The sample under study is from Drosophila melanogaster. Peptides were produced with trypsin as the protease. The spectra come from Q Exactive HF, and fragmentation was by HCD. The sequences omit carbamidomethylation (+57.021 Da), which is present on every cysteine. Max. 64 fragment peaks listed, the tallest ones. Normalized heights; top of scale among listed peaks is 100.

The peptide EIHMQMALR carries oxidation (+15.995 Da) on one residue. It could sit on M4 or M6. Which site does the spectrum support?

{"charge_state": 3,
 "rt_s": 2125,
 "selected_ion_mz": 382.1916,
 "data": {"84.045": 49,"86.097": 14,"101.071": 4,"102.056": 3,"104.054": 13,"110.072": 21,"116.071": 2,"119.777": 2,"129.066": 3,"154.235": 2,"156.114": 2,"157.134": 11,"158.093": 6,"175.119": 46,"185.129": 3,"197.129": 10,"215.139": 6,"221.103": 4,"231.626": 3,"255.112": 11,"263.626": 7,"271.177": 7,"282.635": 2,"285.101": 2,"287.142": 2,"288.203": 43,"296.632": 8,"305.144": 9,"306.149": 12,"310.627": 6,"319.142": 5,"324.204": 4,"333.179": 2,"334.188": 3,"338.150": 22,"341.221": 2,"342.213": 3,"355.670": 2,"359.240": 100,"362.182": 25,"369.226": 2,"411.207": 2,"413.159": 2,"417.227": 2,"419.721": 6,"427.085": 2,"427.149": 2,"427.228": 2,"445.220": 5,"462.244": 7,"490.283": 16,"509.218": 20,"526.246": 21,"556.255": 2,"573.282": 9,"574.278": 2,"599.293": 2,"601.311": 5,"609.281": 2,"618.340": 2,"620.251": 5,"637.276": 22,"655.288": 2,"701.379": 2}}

M4 is the site: EIHM(+15.99)QMALR. The fragment evidence, y4 at 490.283, y5 at 618.340 and b5 at 655.288, agrees with M4 but not with M6.

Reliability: 0.99
Fragment ions:
immonium E-H2O	84.045
immonium L/I	86.097
immonium Q	101.071
a1	102.056
immonium M	104.054
immonium H	110.072
int(AL-CO)	157.134
y1-NH3	158.093
y1	175.119
int(AL)	185.129
a2	215.139
b4-H2O^2	255.112
y2-NH3	271.177
int(HM(+15.99))	285.101
y2	288.203
b5-H2O^2	319.142
y3-NH3	342.213
y3	359.240
b3-H2O	362.182
int(HM(+15.99)Q)	413.159
y4	490.283
b4-H2O	509.218
int(IHM(+15.99)Q)	526.246
y5-NH3	601.311
y5	618.340
b5-H2O	637.276
b5	655.288
y6-CH4SO	701.379